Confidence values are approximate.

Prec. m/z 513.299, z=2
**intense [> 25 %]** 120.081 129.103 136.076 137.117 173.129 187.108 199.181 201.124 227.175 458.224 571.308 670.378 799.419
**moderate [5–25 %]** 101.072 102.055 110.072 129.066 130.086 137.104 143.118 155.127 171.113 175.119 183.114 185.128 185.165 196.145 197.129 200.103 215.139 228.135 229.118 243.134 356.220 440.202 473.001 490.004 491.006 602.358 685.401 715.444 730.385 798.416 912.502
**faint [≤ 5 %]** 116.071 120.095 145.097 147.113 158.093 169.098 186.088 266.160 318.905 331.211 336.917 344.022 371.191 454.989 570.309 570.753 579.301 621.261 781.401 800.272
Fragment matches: 185.13 -> y1; 371.19 -> y3; 458.22 -> y4; 571.31 -> y5; 670.38 -> y6; 799.42 -> y7; 912.50 -> y8; 227.18 -> b2; 356.22 -> b3; 781.40 -> y7-H2O; 199.18 -> a2; 102.06 -> imm. E
Match: LLEVLSGER[Label:13C(6)15N(4)], 50%; alternatively LLEVISGER[Label:13C(6)15N(4)], 50%
The sequence fits with Ile and with Leu.
Precursor neutral mass: 1024.583 Da

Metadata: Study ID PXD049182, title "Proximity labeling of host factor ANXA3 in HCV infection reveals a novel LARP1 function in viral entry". The sample: organism: Homo sapiens; hepatitis C virus; strain: Huh7.5; material: cell lysate streptavidin pull-down; extract: biotinylated proteins, streptavidin enrichment, in-gel trypsin digest. The proteins underwent trypsin digestion. Instrument used: Q Exactive. Fragmentation used: HCD.